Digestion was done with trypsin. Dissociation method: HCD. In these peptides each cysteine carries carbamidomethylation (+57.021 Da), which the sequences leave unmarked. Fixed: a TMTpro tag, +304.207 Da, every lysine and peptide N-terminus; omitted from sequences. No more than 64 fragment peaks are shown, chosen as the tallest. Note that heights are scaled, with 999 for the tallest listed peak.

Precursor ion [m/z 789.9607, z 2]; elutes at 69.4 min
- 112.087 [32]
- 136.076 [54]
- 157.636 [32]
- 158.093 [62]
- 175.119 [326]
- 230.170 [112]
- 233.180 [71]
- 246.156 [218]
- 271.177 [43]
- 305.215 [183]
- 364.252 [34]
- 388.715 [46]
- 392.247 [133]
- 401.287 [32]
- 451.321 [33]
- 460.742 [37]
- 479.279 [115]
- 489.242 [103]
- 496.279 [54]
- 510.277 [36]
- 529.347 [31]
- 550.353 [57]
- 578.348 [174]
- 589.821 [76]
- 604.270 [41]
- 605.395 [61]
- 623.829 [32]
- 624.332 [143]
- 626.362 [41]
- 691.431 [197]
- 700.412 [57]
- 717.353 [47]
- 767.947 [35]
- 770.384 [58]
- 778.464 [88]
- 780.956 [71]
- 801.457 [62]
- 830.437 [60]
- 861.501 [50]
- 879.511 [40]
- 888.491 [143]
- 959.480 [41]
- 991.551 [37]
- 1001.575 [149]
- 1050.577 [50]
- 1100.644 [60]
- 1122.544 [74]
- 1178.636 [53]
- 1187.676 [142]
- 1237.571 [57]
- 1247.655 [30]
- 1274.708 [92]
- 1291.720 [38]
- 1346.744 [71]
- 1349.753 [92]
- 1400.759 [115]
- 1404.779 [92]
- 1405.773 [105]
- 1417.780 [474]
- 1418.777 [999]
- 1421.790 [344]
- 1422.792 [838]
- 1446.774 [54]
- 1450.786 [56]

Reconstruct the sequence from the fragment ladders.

Taking the precursor at m/z 789.9607 with its charge of 2+, we get a neutral mass of 1577.907 Da.

Starting from water plus a proton (19.018), the y series reads from the C-terminus:
y1 175.119: +156.101 = R
y3 401.287: +226.168 = maybe L/I + L/I
y4 529.347: +128.060 = Q
y6 700.412: +171.065 = a gap, perhaps G + N
y7 801.457: +101.045 = T
y8 888.491: +87.034 = S
y9 1001.575: +113.084 = L/I
y10 1100.644: +99.069 = V
y11 1187.676: +87.032 = S
Going from the last y ion to the whole peptide (MH+): 391.24 = S with the terminal +304.21

Reading from the N-terminal end, the b series starts at a proton (1.007):
b1 392.247: +391.240 = S with the terminal +304.21
b2 479.279: +87.032 = S
b3 578.348: +99.069 = V
b4 691.431: +113.083 = L/I
b5 778.464: +87.033 = S
b6 879.511: +101.047 = T
b8 1050.577: +171.066 = a gap, perhaps G + N
b9 1178.636: +128.059 = Q
b10 1291.720: +113.084 = L/I
The last b ion falls 269.18 short of MH+ minus water, which corresponds to a gap, perhaps L/I + R

Joining the ladders at b 1291.720 and y 175.119: 113.08 = L/I

From these steps alone: SSVLST[171.066 Da]QLLR. Leu and Ile weigh the same, so both are written L.

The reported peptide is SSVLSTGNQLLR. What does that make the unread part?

Gap 171.066 -> GN (171.064)
Total: 1577.906 Da calculated, 1577.907 Da from the precursor.

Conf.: confident, 99%
Marked peaks:
imm(R-17) 112.087
y1-17 158.093
y1 175.119
y2-17 271.177
whole tag 305.215
a1 364.252
b1 392.247
y3 401.287
b2 479.279
y4 529.347
a3 550.353
b3 578.348
y5-17 626.362
b4 691.431
y6 700.412
b5 778.464
p-18^2 780.956
y7 801.457
b6-18 861.501
b6 879.511
y8 888.491
y9 1001.575
b8 1050.577
y10 1100.644
b9 1178.636
y11 1187.676
b10 1291.720
Probable co-eluting peptide: RAEDGSVIDYELIDQDAR/3 at m/z 790.40, with y2 246.156, y4 489.242, y5 604.270, y6 717.353, y7 830.437, y8 959.480, y9 1122.544, y10 1237.571, b9 1247.655